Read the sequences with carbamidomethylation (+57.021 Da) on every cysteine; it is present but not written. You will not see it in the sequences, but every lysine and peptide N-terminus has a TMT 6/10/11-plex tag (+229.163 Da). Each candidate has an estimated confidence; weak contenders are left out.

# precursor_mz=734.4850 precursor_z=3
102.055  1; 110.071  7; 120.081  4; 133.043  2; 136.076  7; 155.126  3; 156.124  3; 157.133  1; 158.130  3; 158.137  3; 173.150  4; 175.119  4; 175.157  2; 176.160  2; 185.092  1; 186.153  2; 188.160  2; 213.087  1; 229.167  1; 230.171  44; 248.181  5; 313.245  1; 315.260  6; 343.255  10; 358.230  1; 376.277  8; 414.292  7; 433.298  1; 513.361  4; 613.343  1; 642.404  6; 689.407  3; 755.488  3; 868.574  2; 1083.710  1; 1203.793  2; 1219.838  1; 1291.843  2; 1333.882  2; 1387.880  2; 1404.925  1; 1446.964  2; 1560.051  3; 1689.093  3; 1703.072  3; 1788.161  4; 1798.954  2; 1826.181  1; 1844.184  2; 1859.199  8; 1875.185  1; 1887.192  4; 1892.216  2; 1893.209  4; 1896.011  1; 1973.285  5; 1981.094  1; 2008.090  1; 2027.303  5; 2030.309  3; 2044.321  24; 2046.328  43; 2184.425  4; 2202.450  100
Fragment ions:
- imm(E), 102.055
- intact tag, 230.171
- a1, 315.260
- b1, 343.255
- y1, 376.277
- b2, 414.292
- b3, 513.361
- b4, 642.404
- b5, 755.488
- b6, 868.574
- y4, 1219.838
- y5, 1333.882
- y6, 1446.964
- y7, 1560.051
- y8, 1689.093
- y9, 1788.161
- b10, 1826.181
- y10, 1859.199
Ranked matches:
  LAVEILNKEKK (confidence 99%)
PTMs: only the fixed ones
Chemical formula: C90[13C]16H185N19[15N]4O25
Monoisotopic mass: 2200.4330 Da
Precursor mass error: +0.1 ppm
Backbone bonds with an ion: 8 of 10
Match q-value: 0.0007
Source protein: Interferon-induced, double-stranded RNA-activated protein kinase (EIF2AK2, P19525)
Species: Homo sapiens
Neutral mass: 2200.433 Da
Stretches of unproven order: K8-K10

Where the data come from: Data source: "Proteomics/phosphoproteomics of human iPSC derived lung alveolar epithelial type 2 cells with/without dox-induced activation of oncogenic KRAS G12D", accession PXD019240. The origin of the sample is Homo sapiens. The sample was digested using trypsin. Acquisition instrument: Q Exactive HF-X. The software merged each recognised isotope cluster into one peak at charge 1.